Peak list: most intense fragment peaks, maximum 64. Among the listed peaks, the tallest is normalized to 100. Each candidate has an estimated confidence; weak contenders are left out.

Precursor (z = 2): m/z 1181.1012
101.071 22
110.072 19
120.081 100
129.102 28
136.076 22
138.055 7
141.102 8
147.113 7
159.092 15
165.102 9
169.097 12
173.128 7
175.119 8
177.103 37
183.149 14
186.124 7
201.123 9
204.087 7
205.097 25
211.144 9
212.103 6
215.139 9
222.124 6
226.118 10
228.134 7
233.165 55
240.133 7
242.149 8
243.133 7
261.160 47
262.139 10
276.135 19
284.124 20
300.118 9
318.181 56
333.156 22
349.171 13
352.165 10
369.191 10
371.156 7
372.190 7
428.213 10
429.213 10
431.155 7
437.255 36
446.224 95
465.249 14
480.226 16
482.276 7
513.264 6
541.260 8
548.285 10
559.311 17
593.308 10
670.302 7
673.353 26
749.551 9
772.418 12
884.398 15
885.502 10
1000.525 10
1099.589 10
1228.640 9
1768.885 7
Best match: LFGFQPADSGIEVDIVNLPSDK
Estimated confidence: 99%
Modified residues: none; Formula: C107H165N25O35; Error: -0.9 ppm; Share of listed intensity explained: 79%; Cleavages seen: 15 of 21; Observed mass: 2360.188 Da; Residues whose order the peaks leave open: L1-F2, P6-I11
Peak labels: 101.071 = immonium Q, 120.081 = immonium F, 129.102 = y1-H2O, 141.102 = PA-CO internal, 147.113 = y1, 169.097 = PA internal, 177.103 = FG-CO internal, 183.149 = LP-CO internal, 205.097 = FG internal, 211.144 = LP internal, 215.139 = IE-CO internal, 226.118 = QP internal, 228.134 = NL internal, 233.165 = a2, 243.133 = IE internal, 261.160 = b2, 262.139 = y2, 276.135 = FQ internal, 284.124 = PAD internal, 300.118 = PSD internal, 318.181 = b3, 333.156 = GFQ internal, 349.171 = y3, 352.165 = FGF internal, 371.156 = PADS internal, 428.213 = y4-H2O, 437.255 = a4, 446.224 = y4, 465.249 = b4, 480.226 = FGFQ internal, 541.260 = PADSGI internal, 559.311 = y5, 593.308 = b5, 673.353 = y6, 772.418 = y7, 885.502 = y8, 1000.525 = y9, 1099.589 = y10, 1228.640 = y11, 1768.885 = y17

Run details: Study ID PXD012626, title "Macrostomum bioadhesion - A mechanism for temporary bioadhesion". The sample was prepared from Macrostomum lignano. Cleavage enzyme: trypsin. Instrument: Q Exactive, HCD.